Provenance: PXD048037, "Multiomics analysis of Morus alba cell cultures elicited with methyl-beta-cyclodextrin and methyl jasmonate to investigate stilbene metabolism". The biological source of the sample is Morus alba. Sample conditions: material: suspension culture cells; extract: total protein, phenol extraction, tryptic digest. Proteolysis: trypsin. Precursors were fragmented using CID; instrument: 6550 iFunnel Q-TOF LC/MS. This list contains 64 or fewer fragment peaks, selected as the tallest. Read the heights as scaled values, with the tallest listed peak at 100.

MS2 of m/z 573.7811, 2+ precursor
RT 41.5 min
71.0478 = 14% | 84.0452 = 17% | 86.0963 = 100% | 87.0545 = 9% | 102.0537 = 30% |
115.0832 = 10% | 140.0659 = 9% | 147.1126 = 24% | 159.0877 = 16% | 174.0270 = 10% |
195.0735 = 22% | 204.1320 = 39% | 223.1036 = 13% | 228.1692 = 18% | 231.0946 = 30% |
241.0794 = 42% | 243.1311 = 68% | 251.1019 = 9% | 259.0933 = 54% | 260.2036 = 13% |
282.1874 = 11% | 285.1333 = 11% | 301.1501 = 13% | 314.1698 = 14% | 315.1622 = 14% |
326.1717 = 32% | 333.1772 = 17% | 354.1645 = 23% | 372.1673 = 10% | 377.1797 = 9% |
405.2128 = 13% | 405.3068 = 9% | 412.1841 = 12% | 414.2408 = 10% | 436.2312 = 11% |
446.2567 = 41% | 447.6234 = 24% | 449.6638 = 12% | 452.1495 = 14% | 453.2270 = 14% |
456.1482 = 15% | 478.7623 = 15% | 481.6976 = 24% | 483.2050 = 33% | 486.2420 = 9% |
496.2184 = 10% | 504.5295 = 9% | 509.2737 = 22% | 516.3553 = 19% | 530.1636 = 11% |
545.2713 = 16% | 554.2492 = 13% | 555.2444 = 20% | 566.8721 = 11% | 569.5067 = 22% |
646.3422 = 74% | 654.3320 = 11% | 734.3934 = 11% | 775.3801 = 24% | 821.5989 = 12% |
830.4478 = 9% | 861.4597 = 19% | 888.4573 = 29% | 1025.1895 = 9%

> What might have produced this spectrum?
EELEAELEGK
P(correct): 99%

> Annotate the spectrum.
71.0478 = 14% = ? | 84.0452 = 17% = Imm-E-H2O | 86.0963 = 100% = Imm-L/I | 87.0545 = 9% = ? | 102.0537 = 30% = a1+ |
115.0832 = 10% = ? | 140.0659 = 9% = ? | 147.1126 = 24% = y1+ | 159.0877 = 16% = ? | 174.0270 = 10% = ? |
195.0735 = 22% = ? | 204.1320 = 39% = y2+ | 223.1036 = 13% = ? | 228.1692 = 18% = ? | 231.0946 = 30% = a2+ |
241.0794 = 42% = b2-H2O+ | 243.1311 = 68% = internal-EL | 251.1019 = 9% = ? | 259.0933 = 54% = b2+ | 260.2036 = 13% = ? |
282.1874 = 11% = ? | 285.1333 = 11% = ? | 301.1501 = 13% = ? | 314.1698 = 14% = internal-LEA | 315.1622 = 14% = y3-H2O+ |
326.1717 = 32% = ? | 333.1772 = 17% = y3+ | 354.1645 = 23% = b3-H2O+ | 372.1673 = 10% = ? | 377.1797 = 9% = ? |
405.2128 = 13% = ? | 405.3068 = 9% = ? | 412.1841 = 12% = ? | 414.2408 = 10% = ? | 436.2312 = 11% = y8-NH3++ |
446.2567 = 41% = y4+ | 447.6234 = 24% = ? | 449.6638 = 12% = ? | 452.1495 = 14% = ? | 453.2270 = 14% = ? |
456.1482 = 15% = ? | 478.7623 = 15% = ? | 481.6976 = 24% = ? | 483.2050 = 33% = b4-H2O+ | 486.2420 = 9% = ? |
496.2184 = 10% = ? | 504.5295 = 9% = ? | 509.2737 = 22% = ? | 516.3553 = 19% = ? | 530.1636 = 11% = ? |
545.2713 = 16% = ? | 554.2492 = 13% = b5-H2O+ | 555.2444 = 20% = ? | 566.8721 = 11% = ? | 569.5067 = 22% = ? |
646.3422 = 74% = y6+ | 654.3320 = 11% = ? | 734.3934 = 11% = ? | 775.3801 = 24% = y7+ | 821.5989 = 12% = ? |
830.4478 = 9% = ? | 861.4597 = 19% = ? | 888.4573 = 29% = y8+ | 1025.1895 = 9% = ?

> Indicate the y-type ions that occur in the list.
y1, y2, y3, y4, y6, y7 and y8.

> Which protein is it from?
Cytochrome c oxidase subunit 5b-2 (L484_005136, W9QF69, Morus notabilis), residues 75 to 84.